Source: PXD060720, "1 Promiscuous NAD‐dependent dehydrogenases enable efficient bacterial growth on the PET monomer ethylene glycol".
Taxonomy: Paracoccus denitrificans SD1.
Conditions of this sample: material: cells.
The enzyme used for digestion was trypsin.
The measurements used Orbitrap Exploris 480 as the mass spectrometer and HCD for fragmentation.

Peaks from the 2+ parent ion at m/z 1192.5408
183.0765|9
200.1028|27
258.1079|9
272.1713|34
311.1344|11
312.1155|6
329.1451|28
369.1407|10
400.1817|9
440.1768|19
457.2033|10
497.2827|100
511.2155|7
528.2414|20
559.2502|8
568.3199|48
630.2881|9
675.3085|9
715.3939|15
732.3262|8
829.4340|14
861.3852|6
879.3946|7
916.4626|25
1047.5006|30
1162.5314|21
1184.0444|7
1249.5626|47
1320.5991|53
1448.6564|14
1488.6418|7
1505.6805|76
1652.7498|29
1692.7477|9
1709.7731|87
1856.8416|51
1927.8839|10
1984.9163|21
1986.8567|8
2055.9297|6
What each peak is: 272.1713: y2+ | 497.2827: y4+ | 568.3199: y5+ | 715.3939: y6+ | 829.4340: y7+ | 916.4626: y8+ | 1047.5006: y9+ | 1162.5314: y10+ | 1249.5626: y11+ | 1320.5991: y12+ | 1448.6564: y13+ | 1505.6805: y14+ | 1652.7498: y15+ | 1709.7731: y16+ | 1856.8416: y17+ | 1927.8839: y18+ | 2055.9297: y20+ | 200.1028: b2+ | 329.1451: b3+ | 400.1817: b4+ | 457.2033: b5+ | 528.2414: b6+ | 675.3085: b7+ | 732.3262: b8+ | 879.3946: b9+ | 1488.6418: y14-NH3+ | 1692.7477: y16-NH3+ | 183.0765: b2-NH3+ | 311.1344: b3-H2O+ | 312.1155: b3-NH3+ | 440.1768: b5-NH3+ | 511.2155: b6-NH3+ | 861.3852: b9-H2O+ | 258.1079: int. QE
Proposed peptide: AQEAGAFGFGQASDMSNFAPQPR
Estimated confidence: 0.99
Explained intensity: 93%
Bonds covered: 19 of 22
Protein's organism: Paracoccus denitrificans
Measured neutral mass: 2383.067 Da